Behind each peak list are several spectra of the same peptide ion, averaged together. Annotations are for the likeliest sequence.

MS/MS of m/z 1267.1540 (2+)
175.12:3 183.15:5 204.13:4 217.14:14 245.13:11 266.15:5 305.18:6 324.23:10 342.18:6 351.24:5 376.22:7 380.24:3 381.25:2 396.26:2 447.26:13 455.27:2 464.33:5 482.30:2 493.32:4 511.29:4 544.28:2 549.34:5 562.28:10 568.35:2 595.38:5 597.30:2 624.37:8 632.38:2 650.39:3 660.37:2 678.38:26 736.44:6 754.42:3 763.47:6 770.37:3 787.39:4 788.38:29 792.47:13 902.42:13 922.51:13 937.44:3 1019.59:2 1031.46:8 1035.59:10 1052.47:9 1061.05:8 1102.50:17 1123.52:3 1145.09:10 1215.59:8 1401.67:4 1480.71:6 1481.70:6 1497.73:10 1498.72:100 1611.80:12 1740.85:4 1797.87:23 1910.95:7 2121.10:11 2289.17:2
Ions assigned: 204.13 -> y2; 305.18 -> y3; 376.22 -> y4; 447.26 -> y5; 562.28 -> y6; 788.38 -> y8; 902.42 -> y9; 1031.46 -> y10; 1102.50 -> y11; 1215.59 -> y12; 1401.67 -> y13; 1498.72 -> y14; 1611.80 -> y15; 1740.85 -> y16; 1797.87 -> y17; 1910.95 -> y18; 2121.10 -> y20; 1061.05 -> y20²⁺; 2289.17 -> y22; 1145.09 -> y22²⁺; 245.13 -> b2; 342.18 -> b3; 736.44 -> b7; 922.51 -> b9; 1035.59 -> b10; 544.28 -> y6-H2O; 770.37 -> y8-H2O; 1480.71 -> y14-H2O; 217.14 -> a2; 266.15 -> internal PAP; 324.23 -> internal PLL; 381.25 -> internal PLLG; 549.34 -> internal PAPLLG; 597.30 -> internal PWLAE; 1481.70 -> y14-H2O M+1
Candidate peptides:
1. MIPAPLLGEIPWLAENPEN[+0.9840]AATGK [99%]
Molecular formula: C115H181N27O35S | Theoretical neutral mass: 2532.2934 Da | Share of listed intensity explained: 75% | Taxon: Escherichia coli | Residues the ladder does not order: M1-I2, P5-L6, P17-E18, G23-K24

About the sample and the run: The sample under study is from Escherichia coli. The peptide ions were fragmented by HCD.